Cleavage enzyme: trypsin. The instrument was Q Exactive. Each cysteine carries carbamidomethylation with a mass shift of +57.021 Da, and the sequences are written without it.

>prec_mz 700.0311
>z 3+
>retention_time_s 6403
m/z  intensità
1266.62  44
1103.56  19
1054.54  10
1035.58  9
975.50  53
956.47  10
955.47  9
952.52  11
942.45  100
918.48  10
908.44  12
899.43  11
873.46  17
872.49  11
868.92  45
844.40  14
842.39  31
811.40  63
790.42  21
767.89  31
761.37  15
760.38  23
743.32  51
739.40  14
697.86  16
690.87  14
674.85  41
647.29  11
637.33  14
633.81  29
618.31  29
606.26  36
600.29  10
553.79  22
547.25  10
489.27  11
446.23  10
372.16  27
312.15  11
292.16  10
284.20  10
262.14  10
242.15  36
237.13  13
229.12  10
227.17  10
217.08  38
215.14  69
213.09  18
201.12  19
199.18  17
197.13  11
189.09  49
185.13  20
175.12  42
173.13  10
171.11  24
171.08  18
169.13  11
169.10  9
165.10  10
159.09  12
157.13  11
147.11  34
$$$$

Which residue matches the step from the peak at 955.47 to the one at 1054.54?
The two peaks differ by 99.07; this matches valine (V), residue mass 99.07.

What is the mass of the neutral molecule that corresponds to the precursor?
2097.071 Da, obtained as 3 × (m/z − 1.00728).

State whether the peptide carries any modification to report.
No, none.

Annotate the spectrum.
171.11 (b2); 175.12 (y1); 284.20 (b3); 312.15 (internal PDV); 372.16 (y6^2); 446.23 (y4); 606.26 (y5); 633.81 (y11^2); 697.86 (y12^2); 743.32 (y6); 842.39 (y7); 899.43 (y15-NH3^2); 955.47 (y8); 956.47 (y8 isotope); 1054.54 (y9); 1266.62 (y11)

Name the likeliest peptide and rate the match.
#1 GLLQEYKPDVIVHCAAER 99%

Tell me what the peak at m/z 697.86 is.
For m/z 697.86, the assignment is y12^2: the last 12 residues (KPDVIVHCAAER), charge 2+.

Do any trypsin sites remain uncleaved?
Zero.